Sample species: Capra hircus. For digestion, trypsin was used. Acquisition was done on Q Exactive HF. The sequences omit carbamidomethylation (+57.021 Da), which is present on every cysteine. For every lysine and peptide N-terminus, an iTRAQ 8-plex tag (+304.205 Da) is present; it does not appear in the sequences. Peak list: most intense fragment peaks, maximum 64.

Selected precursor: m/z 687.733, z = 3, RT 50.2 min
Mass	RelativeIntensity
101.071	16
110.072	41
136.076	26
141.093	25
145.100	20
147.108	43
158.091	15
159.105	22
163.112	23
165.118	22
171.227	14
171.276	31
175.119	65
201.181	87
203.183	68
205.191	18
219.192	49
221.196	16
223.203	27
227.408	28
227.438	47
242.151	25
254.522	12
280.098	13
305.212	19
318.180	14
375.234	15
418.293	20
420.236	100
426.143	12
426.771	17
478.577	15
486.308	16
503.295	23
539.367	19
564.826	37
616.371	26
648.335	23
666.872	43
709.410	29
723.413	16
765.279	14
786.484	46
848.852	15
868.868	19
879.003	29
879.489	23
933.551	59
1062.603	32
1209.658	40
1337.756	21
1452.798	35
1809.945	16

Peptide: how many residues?
The peptide has 12 residues.

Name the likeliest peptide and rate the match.
DKFEFGILQLSR
Confidence in the match: firm

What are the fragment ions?
* 101.071 = Q immonium
* 158.091 = y1-NH3+
* 175.119 = y1+
* 305.212 = tag ion
* 318.180 = int FGI
* 375.234 = y3+
* 420.236 = b1+
* 426.771 = b2++
* 503.295 = y4+
* 564.826 = b4++
* 616.371 = y5+
* 666.872 = b6++
* 723.413 = b7++
* 786.484 = y7+
* 933.551 = y8+
* 1062.603 = y9+
* 1209.658 = y10+

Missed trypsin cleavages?
Missed cleavage count: 1; located after K2.